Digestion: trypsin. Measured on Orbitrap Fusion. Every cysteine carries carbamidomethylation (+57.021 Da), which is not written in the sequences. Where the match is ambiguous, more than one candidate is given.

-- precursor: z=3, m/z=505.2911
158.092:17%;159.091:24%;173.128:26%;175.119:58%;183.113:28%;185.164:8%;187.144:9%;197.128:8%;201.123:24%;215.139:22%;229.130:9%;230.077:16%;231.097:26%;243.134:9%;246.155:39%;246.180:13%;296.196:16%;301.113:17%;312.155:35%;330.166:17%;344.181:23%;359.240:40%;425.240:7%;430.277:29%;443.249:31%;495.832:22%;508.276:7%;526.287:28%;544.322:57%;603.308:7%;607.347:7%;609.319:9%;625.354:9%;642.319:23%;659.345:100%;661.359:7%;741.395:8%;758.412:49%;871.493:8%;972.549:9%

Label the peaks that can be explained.
158.09 y1-NH3; 173.13 a2; 175.12 y1; 183.11 b2-H2O; 187.14 int TL-CO; 197.13 int TL-H2O; 201.12 b2; 215.14 int TL; 229.13 y2-NH3; 230.08 int DN; 231.10 int TE; 243.13 int EI; 246.16 y2; 301.11 int DNA; 312.16 b3-H2O; 330.17 b3; 344.18 int TEI; 359.24 y3; 425.24 b4-H2O; 430.28 y4; 443.25 b4; 544.32 y5; 625.35 b6-H2O; 642.32 y6-NH3; 659.35 y6; 741.40 y7-NH3; 758.41 y7; 871.49 y8; 972.55 y9

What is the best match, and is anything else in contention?
VTEIVTLVDNAIAR
Confidence: 99%

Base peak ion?
The peak at m/z 659.345 belongs to y6, i.e. the last 6 residues (DNAIAR), charge 1+.

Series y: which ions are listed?
y1, y2, y3, y4, y5, y6, y7, y8 and y9.

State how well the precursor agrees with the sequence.
The m/z calculates to 505.2910, so the error is +0.2 ppm.

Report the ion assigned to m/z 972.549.
m/z 972.549 is labelled y9, which refers to the last 9 residues (TLVDNAIAR), charge 1+.